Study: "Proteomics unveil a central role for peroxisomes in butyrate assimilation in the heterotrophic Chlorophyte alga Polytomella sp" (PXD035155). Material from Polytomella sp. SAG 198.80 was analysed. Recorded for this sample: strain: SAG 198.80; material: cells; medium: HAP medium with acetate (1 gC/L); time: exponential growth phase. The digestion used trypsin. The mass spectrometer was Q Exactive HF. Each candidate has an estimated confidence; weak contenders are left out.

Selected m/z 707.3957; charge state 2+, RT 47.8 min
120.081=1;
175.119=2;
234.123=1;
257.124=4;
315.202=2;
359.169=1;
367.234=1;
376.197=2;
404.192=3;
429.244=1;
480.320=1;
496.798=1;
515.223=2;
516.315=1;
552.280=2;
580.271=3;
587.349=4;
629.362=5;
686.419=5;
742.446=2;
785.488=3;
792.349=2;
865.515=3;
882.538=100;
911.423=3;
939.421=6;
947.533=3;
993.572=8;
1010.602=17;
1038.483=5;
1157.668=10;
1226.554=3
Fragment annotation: y(1) +R = 175.119, y(4) +LLD = 516.315, y(5) +A = 587.349, y(6) +V = 686.419, y(7) +V = 785.488, y(8) +P = 882.538, y(9) +Q = 1010.602, y(10) +F = 1157.668, b(3) +AAN = 257.124, b(4) +F = 404.192, y(8)-NH3 = 865.515, y(9)-NH3 = 993.572, y(9)-H2O^2 = 496.798, b(5)-NH3 = 515.223, a(4) = 376.197, internal PVVA = 367.234, internal PVVAL = 480.320, imm. F = 120.081
Plausible peptides:
* AANFQPVVALLDR, probability 99%
Modified residues: none
Monoisotopic mass: 1412.7776 Da
Explained intensity: 81%
Bonds covered: 8 of 12
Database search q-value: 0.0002
Neutral mass: 1412.777 Da
Order not fixed by the main ion series: A1-N3, L10-D12